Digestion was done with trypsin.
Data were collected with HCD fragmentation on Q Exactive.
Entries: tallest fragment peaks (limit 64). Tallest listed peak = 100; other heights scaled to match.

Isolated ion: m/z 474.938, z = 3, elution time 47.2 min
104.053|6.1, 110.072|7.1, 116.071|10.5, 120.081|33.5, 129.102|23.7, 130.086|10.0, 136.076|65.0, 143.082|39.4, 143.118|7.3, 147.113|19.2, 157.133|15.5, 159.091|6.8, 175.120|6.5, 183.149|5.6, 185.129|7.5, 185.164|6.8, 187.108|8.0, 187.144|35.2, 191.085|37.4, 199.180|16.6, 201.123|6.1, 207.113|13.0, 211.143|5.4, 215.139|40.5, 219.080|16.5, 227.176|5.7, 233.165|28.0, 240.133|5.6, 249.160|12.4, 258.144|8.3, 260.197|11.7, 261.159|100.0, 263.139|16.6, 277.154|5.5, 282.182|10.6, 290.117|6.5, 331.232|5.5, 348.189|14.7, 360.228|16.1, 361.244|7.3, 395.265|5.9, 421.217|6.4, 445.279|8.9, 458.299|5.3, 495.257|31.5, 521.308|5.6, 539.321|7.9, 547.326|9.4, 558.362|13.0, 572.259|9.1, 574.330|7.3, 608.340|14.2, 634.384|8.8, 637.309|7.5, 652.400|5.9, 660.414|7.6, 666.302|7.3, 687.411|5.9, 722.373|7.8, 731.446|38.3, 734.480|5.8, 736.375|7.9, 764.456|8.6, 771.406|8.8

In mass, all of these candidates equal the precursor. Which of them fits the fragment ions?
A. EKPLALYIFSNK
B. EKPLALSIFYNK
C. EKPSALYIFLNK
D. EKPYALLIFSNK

(A)

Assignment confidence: 99%
Matched peaks: 120.08 imm(F), 129.10 y1-18, 130.09 y1-17, 136.08 imm(Y), 147.11 y1, 240.13 b2-18, 258.14 b2, 261.16 y2, 282.18 PLA internal, 348.19 y3, 395.27 PLAL internal, 495.26 y4, 521.31 b5-18, 539.32 b5, 574.33 y10-18^2, 608.34 y5, 634.38 b6-18, 652.40 b6, 771.41 y6